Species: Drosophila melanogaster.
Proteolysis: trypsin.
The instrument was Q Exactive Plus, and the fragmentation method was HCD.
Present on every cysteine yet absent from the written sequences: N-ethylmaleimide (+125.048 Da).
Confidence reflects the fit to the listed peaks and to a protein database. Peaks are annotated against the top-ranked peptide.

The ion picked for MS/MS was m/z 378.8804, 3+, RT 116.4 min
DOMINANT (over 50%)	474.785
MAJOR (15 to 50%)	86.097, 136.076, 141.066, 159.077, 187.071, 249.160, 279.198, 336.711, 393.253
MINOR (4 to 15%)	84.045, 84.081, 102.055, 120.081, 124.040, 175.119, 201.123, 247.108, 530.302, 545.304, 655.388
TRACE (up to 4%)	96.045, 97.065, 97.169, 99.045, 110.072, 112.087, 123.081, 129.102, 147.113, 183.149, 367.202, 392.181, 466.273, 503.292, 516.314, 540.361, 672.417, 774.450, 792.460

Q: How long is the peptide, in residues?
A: Length: 9 residues.

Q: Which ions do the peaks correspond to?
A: [(175.119, "y1"), (279.198, "y4 2+"), (672.417, "y5"), (336.711, "y5 2+"), (393.253, "y6 2+"), (474.785, "y7 2+"), (187.071, "b2"), (540.361, "y4-NH3"), (655.388, "y5-NH3"), (466.273, "y7-NH3 2+"), (530.302, "y8-H2O 2+"), (159.077, "a2"), (392.181, "YID internal"), (84.045, "Imm-E-H2O"), (86.097, "Imm-L/I"), (102.055, "Imm-E"), (112.087, "Imm-R-NH3"), (136.076, "Imm-Y")]

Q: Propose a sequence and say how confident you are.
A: GEYIDLLRR [secure]

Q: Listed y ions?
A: y1, y4, y5, y6 and y7.